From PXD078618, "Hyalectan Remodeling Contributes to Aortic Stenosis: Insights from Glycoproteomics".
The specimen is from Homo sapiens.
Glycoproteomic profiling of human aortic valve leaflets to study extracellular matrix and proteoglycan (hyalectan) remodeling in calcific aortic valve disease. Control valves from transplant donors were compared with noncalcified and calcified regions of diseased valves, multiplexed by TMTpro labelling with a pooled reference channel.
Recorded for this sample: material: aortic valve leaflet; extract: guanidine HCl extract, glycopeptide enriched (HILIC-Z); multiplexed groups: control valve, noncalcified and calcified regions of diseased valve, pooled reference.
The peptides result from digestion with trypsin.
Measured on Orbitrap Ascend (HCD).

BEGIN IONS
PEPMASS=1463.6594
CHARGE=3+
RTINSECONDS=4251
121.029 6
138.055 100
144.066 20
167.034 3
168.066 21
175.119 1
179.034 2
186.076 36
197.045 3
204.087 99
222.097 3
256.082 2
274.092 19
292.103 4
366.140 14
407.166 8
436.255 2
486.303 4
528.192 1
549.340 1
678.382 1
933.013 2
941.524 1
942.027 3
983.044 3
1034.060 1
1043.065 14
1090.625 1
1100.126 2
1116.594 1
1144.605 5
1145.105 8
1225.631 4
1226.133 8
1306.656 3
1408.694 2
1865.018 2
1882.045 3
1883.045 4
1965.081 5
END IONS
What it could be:
1. [TMTpro]-MIENGSLSFLPTLR plus an N-glycan near 2507 Da; its composition is open	probable, 90%
Precursor neutral mass: 4387.956 Da
Peaks accounted for:
138.055,HexNAc fragment oxonium
144.066,HexNAc fragment oxonium
168.066,HexNAc-2H2O oxonium
175.119,y1
186.076,HexNAc-H2O oxonium
204.087,HexNAc oxonium
274.092,NeuAc-H2O oxonium
292.103,NeuAc oxonium
366.140,HexHexNAc oxonium
436.255,b1
486.303,y4
528.192,Hex2HexNAc oxonium
549.340,b2
678.382,b3
941.524,Y0++
1043.065,Y1++
1090.625,y10
1144.605,Y2++
1145.105,Y2++ isotope
1225.631,Y3++
1226.133,Y3++ isotope
1306.656,Y4++
1882.045,Y0
1883.045,Y0 isotope